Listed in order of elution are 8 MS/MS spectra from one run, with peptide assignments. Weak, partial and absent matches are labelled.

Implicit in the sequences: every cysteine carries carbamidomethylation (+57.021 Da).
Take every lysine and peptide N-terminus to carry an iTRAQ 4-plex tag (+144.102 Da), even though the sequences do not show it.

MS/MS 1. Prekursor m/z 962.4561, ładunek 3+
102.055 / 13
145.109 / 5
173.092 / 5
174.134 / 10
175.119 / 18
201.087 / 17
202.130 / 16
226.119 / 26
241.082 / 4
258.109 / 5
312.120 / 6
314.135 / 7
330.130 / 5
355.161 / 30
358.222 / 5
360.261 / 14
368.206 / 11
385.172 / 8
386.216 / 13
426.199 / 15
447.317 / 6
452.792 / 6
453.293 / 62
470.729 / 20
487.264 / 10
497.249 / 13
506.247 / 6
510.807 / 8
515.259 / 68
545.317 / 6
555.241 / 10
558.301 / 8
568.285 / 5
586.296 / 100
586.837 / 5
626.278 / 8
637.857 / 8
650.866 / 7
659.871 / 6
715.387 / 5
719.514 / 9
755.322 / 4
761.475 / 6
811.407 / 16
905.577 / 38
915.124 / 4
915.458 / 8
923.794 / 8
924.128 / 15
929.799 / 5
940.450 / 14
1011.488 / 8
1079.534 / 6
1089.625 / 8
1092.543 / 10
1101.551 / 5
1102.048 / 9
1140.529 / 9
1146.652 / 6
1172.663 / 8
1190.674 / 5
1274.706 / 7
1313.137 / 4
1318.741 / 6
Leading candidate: GPSEAPQEAEAEEGATS(+79.97)DGEKKR (high, 95%)
Neutral mass: 2884.346 Da
Assignments: 102.055 = Imm-E; 145.109 = whole tag; 173.092 = int. AT; 174.134 = a1; 175.119 = y1; 201.087 = int. EA; 202.130 = b1; 226.119 = int. PQ; 258.109 = int. QE; 312.120 = int. EAE-H2O; 314.135 = int. PSE; 330.130 = int. EAE; 355.161 = int. PQE; 358.222 = a3; 360.261 = y3²⁺; 368.206 = b3-H2O; 385.172 = int. PSEA; 386.216 = b3; 426.199 = int. EAPQ; 447.317 = y2; 453.293 = y5²⁺; 487.264 = a4; 497.249 = b4-H2O; 510.807 = y6²⁺; 515.259 = b4; 545.317 = y7-H3PO4²⁺; 555.241 = int. PQEAE; 558.301 = a5; 568.285 = b5-H2O; 586.296 = b5; 626.278 = int. PQEAEA; 659.871 = y10-H3PO4²⁺; 719.514 = y3; 811.407 = b7; 905.577 = y5; 929.799 = prec-H3PO4³⁺; 940.450 = b8; 1011.488 = b9; 1089.625 = y7-H3PO4; 1101.551 = y18-H3PO4²⁺; 1102.048 = y18-H3PO4²⁺ iso1; 1140.529 = b10; 1190.674 = y8-H3PO4; 1318.741 = y10-H3PO4

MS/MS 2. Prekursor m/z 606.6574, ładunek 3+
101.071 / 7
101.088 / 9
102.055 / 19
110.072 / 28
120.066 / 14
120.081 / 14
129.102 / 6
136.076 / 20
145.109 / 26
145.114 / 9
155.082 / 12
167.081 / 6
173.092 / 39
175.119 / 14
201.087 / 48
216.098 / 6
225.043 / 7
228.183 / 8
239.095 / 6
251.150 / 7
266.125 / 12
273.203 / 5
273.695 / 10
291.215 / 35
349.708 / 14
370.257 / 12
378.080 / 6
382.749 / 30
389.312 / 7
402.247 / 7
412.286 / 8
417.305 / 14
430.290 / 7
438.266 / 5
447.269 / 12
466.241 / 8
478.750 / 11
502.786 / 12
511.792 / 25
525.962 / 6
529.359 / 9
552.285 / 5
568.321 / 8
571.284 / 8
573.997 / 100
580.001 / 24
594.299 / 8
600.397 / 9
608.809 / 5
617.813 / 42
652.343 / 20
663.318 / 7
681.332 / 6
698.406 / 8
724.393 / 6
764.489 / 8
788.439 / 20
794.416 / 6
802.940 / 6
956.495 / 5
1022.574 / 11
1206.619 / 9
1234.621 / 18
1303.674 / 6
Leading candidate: KPS(+79.97)DEEFAVRK (very high, 99%)
Neutral mass: 1816.950 Da
Assignments: 102.055 = Imm-E; 120.081 = Imm-F; 145.109 = whole tag; 273.203 = y1-H2O; 273.695 = y3²⁺; 291.215 = y1; 349.708 = b4-H3PO4²⁺; 382.749 = y5²⁺; 389.312 = a1; 417.305 = b1; 430.290 = y2-NH3; 438.266 = y6-H2O²⁺; 447.269 = y6²⁺; 478.750 = b6-H3PO4²⁺; 502.786 = y7-H2O²⁺; 511.792 = y7²⁺; 529.359 = y3-NH3; 552.285 = b7-H3PO4²⁺; 573.997 = prec-H3PO4³⁺; 600.397 = y4-NH3; 652.343 = y10-H3PO4²⁺; 698.406 = b4-H3PO4; 764.489 = y5; 956.495 = b6-H3PO4; 1022.574 = y7; 1206.619 = y9-H3PO4; 1303.674 = y10-H3PO4

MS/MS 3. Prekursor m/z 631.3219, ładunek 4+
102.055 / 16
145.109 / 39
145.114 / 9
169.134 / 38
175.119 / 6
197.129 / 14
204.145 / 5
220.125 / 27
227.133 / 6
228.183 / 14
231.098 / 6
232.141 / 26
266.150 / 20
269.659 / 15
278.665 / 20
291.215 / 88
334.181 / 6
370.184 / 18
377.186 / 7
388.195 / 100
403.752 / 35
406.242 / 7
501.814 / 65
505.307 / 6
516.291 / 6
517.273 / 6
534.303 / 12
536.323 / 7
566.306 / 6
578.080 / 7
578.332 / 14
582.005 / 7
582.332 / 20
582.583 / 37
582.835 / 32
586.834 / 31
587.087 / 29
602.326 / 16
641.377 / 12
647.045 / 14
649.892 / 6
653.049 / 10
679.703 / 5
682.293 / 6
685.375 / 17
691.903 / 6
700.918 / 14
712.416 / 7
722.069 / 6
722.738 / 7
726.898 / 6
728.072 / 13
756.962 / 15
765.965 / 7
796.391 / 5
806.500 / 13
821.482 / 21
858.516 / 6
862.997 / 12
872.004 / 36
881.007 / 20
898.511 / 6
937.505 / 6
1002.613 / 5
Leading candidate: SSS(+79.97)PVTELTARS(+79.97)PVKQDK (moderate, 80%); SS(+79.97)SPVTELTARS(+79.97)PVKQDK (very low, 15%)
The doubt is over which residue is modified.
Neutral mass: 2521.258 Da
Assignments for the leading candidate: 102.055 = Imm-E; 145.109 = whole tag; 169.134 = int. PV-CO; 197.129 = int. PV; 204.145 = a1; 231.098 = int. TE; 232.141 = b1; 291.215 = y1; 388.195 = b3-H3PO4; 403.752 = y4²⁺; 406.242 = y2; 501.814 = y6²⁺; 516.291 = y3-H2O; 517.273 = y3-NH3; 534.303 = y3; 536.323 = y7-H3PO4²⁺; 649.892 = y9-H3PO4²⁺; 679.703 = y15³⁺; 682.293 = b5; 712.416 = int. PVKQD; 756.962 = y11-H3PO4²⁺; 806.500 = y4; 821.482 = y12-H3PO4²⁺; 872.004 = y13-H3PO4²⁺; 1002.613 = y6

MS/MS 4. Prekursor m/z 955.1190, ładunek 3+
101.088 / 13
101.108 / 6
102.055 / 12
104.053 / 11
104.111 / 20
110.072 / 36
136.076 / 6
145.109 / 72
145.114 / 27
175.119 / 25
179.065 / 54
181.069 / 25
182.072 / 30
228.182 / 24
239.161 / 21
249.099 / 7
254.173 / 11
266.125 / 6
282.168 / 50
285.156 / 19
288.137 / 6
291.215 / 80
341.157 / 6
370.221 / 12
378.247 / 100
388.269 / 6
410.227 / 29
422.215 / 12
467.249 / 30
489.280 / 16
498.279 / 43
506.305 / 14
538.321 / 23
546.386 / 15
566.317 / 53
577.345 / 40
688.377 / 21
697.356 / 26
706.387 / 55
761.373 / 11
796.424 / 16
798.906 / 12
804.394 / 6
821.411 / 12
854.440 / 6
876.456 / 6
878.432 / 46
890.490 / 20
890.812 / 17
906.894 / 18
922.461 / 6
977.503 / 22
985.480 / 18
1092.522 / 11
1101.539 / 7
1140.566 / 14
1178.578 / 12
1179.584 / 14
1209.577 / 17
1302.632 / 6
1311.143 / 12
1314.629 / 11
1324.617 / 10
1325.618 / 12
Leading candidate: HQGVMVGMGQKDS(+79.97)YVGDEAQSK (very high, 99%)
Neutral mass: 2862.335 Da
Assignments: 102.055 = Imm-E; 104.053 = Imm-M; 110.072 = Imm-H; 136.076 = Imm-Y; 145.109 = whole tag; 254.173 = a1; 282.168 = b1; 285.156 = int. QGV; 288.137 = int. GVM; 291.215 = y1; 378.247 = y2; 410.227 = b2; 467.249 = b3; 489.280 = y3-NH3; 506.305 = y3; 538.321 = a4; 566.317 = b4; 577.345 = y4; 688.377 = y5-H2O; 697.356 = b5; 706.387 = y5; 796.424 = b6; 798.906 = y12-H3PO4²⁺; 821.411 = y6; 878.432 = y7; 922.461 = prec-H3PO4³⁺; 977.503 = y8; 985.480 = y16-H3PO4²⁺; 1140.566 = y9; 1178.578 = y20-H3PO4²⁺; 1209.577 = y10-H3PO4; 1324.617 = y11-H3PO4; 1325.618 = y11-H3PO4 iso1

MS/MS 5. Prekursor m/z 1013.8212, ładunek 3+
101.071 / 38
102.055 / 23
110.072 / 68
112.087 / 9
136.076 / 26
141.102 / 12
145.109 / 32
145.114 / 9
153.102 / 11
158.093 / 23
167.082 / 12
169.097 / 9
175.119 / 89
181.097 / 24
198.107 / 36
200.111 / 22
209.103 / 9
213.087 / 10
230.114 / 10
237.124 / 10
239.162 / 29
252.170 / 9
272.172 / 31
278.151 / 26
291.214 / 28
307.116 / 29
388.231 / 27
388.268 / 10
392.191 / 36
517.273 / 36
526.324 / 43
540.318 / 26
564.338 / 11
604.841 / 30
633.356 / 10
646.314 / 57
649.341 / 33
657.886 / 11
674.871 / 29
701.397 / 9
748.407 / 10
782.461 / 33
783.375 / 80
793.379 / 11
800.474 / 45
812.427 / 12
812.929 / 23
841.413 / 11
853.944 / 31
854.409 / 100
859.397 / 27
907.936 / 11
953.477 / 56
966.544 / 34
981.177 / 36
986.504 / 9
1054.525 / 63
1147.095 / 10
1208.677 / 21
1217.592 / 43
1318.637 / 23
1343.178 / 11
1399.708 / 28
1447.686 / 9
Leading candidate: RPLTTSPS(+79.97)LEGTQETYTVAHEENVR (moderate, 80%); RPLTTS(+79.97)PSLEGTQETYTVAHEENVR (very low, 10%)
The doubt is over which residue is modified.
Neutral mass: 3038.442 Da
Assignments for the leading candidate: 101.071 = Imm-Q; 102.055 = Imm-E; 110.072 = Imm-H; 112.087 = Imm-R-NH3; 136.076 = Imm-Y; 145.109 = whole tag; 158.093 = y1-NH3; 175.119 = y1; 209.103 = int. AH; 230.114 = int. TQ; 388.231 = y3; 392.191 = y6²⁺; 517.273 = y4; 540.318 = b9-H3PO4²⁺; 604.841 = b10-H3PO4²⁺; 633.356 = b11-H3PO4²⁺; 646.314 = y5; 782.461 = b6-H2O; 783.375 = y6; 800.474 = b6; 812.427 = b14-H3PO4²⁺; 812.929 = b14-H3PO4²⁺ iso1; 854.409 = y7; 953.477 = y8; 966.544 = b8-H3PO4; 1054.525 = y9; 1208.677 = b10-H3PO4; 1217.592 = y10; 1318.637 = y11; 1447.686 = y12

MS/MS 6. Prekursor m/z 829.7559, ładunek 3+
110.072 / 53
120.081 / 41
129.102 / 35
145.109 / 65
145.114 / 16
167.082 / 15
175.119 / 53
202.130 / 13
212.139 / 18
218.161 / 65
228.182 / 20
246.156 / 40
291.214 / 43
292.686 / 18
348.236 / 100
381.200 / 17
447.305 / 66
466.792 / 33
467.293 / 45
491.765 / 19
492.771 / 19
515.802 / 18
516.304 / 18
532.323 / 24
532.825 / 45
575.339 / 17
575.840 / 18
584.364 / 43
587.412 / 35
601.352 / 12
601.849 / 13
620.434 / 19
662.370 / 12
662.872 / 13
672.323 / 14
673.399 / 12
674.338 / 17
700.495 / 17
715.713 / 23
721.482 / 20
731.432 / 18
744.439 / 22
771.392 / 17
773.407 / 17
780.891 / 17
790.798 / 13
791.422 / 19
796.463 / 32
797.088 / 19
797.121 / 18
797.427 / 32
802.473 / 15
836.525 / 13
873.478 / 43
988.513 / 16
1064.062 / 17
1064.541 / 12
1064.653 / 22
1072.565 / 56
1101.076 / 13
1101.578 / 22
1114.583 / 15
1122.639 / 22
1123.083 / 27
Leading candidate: TPVKDRFS(+79.97)AEDEALSNIAR (high, 90%); T(+79.97)PVKDRFSAEDEALSNIAR (very low, 10%)
The doubt is over which residue is modified.
Neutral mass: 2486.246 Da
Assignments for the leading candidate: 120.081 = Imm-F; 145.109 = whole tag; 175.119 = y1; 218.161 = a1; 246.156 = b1; 601.352 = b8-H3PO4²⁺; 601.849 = b8-H3PO4²⁺ iso1; 673.399 = y6; 744.439 = y7; 780.891 = y14-H3PO4²⁺; 797.088 = prec-H3PO4³⁺; 797.427 = prec-H3PO4³⁺ iso1; 873.478 = y8; 988.513 = y9; 1072.565 = b17-H3PO4²⁺

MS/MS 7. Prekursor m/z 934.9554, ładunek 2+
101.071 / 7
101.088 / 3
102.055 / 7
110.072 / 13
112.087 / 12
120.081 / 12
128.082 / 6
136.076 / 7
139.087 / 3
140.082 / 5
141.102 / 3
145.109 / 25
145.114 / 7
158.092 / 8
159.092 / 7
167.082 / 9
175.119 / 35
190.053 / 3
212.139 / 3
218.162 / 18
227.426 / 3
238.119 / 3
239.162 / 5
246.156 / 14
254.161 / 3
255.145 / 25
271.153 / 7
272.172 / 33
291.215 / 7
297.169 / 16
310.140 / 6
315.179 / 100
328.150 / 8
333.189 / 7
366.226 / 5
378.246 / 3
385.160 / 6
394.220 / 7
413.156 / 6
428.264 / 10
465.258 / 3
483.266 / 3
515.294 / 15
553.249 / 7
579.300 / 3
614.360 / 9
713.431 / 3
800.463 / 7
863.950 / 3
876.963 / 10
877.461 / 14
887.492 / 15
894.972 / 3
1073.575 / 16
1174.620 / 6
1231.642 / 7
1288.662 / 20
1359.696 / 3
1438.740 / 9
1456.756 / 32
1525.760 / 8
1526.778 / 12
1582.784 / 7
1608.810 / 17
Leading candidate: TS(+79.97)PAGGTWSSVVSGVPR (very high, 99%)
Neutral mass: 1867.896 Da
Assignments: 112.087 = Imm-R-NH3; 145.109 = whole tag; 158.092 = y1-NH3; 159.092 = Imm-W; 175.119 = y1; 218.162 = a1; 246.156 = b1; 254.161 = y2-H2O; 255.145 = y2-NH3; 272.172 = y2; 315.179 = b2-H3PO4; 385.160 = a2; 413.156 = b2; 428.264 = y4; 483.266 = b4-H3PO4; 515.294 = y5; 579.300 = y11-NH3²⁺; 614.360 = y6; 713.431 = y7; 800.463 = y8; 887.492 = y9; 1073.575 = y10; 1174.620 = y11; 1231.642 = y12; 1288.662 = y13; 1359.696 = y14; 1438.740 = y15-H2O; 1456.756 = y15

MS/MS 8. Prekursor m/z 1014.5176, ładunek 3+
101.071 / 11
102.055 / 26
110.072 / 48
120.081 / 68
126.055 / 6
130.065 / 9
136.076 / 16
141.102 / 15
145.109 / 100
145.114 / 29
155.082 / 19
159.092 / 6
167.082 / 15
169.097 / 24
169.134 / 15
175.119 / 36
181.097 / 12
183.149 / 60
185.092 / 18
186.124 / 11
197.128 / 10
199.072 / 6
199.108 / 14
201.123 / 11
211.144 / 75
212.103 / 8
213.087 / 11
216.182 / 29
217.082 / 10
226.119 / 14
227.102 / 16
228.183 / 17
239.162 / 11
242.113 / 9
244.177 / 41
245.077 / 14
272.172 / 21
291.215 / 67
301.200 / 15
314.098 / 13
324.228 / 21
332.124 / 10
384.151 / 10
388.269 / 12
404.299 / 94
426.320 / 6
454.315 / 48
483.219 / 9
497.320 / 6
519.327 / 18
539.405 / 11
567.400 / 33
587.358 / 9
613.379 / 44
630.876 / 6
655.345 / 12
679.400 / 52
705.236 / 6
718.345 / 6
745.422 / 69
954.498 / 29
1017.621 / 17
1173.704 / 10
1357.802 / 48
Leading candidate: VPLLFS(+79.97)DEEDSEVPSGVKPEDLK (high, 95%)
Neutral mass: 3040.531 Da
Assignments: 102.055 = Imm-E; 120.081 = Imm-F; 145.109 = whole tag; 216.182 = a1; 242.113 = int. PSG; 244.177 = b1; 291.215 = y1; 324.228 = int. PLL; 404.299 = y2; 426.320 = a3; 454.315 = b3; 519.327 = y3; 539.405 = a4; 567.400 = b4; 587.358 = y8²⁺; 613.379 = int. PSGVK; 630.876 = y9²⁺; 679.400 = y10²⁺; 745.422 = y5; 1017.621 = y6; 1173.704 = y8; 1357.802 = y10

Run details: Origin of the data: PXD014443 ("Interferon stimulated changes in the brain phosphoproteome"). Derived from Mus musculus. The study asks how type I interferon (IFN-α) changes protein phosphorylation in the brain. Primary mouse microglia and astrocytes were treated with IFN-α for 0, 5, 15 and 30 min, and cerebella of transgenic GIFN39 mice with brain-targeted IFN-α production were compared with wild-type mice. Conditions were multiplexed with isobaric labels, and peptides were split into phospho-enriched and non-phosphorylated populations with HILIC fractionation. Digestion protease: trypsin. Which instrument? Q Exactive.